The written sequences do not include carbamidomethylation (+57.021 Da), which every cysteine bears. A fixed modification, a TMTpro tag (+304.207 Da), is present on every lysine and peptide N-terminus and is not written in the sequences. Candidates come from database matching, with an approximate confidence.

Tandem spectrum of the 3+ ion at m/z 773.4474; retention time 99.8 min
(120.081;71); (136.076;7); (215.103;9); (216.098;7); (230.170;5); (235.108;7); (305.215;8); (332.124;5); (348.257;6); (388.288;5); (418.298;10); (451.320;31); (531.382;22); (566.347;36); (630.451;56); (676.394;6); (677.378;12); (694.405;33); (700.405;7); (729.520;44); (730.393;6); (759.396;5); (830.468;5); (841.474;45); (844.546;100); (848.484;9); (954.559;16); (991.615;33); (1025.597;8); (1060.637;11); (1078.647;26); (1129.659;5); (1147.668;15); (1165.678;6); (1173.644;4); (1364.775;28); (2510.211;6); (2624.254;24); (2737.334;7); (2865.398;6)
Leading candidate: LLVVDFSSQALFQDK (secure)
Modifications: only the fixed ones | Chemical formula: C95[13C]14H174N20[15N]4O30 | Explained intensity: 85% | Precursor neutral mass: 2317.320 Da
Fragment assignments:
(120.081;71) F immonium; (136.076;7) unknown; (215.103;9) internal-VD; (216.098;7) internal-SQ; (230.170;5) unknown; (235.108;7) internal-FS; (305.215;8) whole tag; (332.124;5) unknown; (348.257;6) unknown; (388.288;5) unknown; (418.298;10) b1; (451.320;31) y1; (531.382;22) b2; (566.347;36) y2; (630.451;56) b3; (676.394;6) y3-H2O; (677.378;12) y3-NH3; (694.405;33) y3; (700.405;7) unknown; (729.520;44) b4; (730.393;6) unknown; (759.396;5) unknown; (830.468;5) unknown; (841.474;45) y4; (844.546;100) b5; (848.484;9) unknown; (954.559;16) y5; (991.615;33) b6; (1025.597;8) y6; (1060.637;11) b7-H2O; (1078.647;26) b7; (1129.659;5) unknown; (1147.668;15) b8-H2O; (1165.678;6) b8; (1173.644;4) unknown; (1364.775;28) b10; (2510.211;6) unknown; (2624.254;24) unknown; (2737.334;7) unknown; (2865.398;6) unknown

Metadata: Species: Rattus norvegicus. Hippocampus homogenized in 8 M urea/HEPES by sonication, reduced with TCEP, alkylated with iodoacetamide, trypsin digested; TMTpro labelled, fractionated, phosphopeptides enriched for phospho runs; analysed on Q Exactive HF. The sample: material: hippocampus; time: aged (70 weeks old at start); tmt mix: ethanol gavage and water gavage rats; fraction: 5. Enzyme used for proteolysis: trypsin. MS/MS acquired on Q Exactive HF.